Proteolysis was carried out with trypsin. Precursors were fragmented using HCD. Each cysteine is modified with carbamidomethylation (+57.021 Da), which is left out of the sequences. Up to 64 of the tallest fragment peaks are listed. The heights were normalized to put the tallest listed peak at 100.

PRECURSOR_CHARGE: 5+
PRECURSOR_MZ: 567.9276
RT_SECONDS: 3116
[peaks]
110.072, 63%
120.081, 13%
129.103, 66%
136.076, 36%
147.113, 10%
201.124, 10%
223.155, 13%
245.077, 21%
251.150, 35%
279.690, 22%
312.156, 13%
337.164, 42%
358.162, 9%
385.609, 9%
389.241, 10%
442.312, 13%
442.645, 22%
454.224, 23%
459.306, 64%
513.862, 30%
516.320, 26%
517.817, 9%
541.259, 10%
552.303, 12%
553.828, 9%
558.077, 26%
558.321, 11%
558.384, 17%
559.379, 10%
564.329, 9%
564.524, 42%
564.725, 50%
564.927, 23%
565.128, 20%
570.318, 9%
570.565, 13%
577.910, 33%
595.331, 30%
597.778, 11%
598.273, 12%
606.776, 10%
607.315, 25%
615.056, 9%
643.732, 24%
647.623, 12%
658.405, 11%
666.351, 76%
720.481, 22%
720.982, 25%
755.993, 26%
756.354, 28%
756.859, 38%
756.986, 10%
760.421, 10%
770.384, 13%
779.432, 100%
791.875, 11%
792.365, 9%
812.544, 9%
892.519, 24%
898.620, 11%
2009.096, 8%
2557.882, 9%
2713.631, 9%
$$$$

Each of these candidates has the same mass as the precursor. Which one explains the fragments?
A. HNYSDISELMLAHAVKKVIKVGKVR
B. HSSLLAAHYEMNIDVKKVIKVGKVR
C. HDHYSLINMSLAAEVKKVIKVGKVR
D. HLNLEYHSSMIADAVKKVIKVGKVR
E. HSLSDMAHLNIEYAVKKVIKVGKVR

Answer: D
Number of matched b and y ions: 9 for A, 7 for B, 7 for C, 19 for D and 9 for E.

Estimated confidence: secure
Explained peaks: 110.072: imm H | 136.076: imm Y | 223.155: a2 | 251.150: b2 | 279.690: y5^2 | 385.609: y10^3 | 442.312: y12^3 | 454.224: b7^2 | 459.306: y4 | 513.862: y9^2 | 541.259: b9^2 | 564.329: p-18^5 | 564.524: p-17^5 | 564.725: p-17^5+i | 564.927: p-17^5+2i | 565.128: p-17^5+3i | 577.910: y10^2 | 597.778: b10-18^2 | 598.273: b10-17^2 | 606.776: b10^2 | 607.315: b5 | 643.732: y18^3 | 720.481: y13^2 | 720.982: y13^2+i | 755.993: y14^2 | 756.354: b13^2 | 756.859: b13^2+i | 770.384: b6 | 791.875: b14^2 | 812.544: y15^2 | 898.620: y8
Probably co-isolated: EDILNYLEK, 2+, precursor 568.80. Ions: 147.113: y1 | 245.077: b2 | 358.162: b3 | 389.241: y3 | 552.303: y4 | 666.351: y5 | 779.432: y6 | 892.519: y7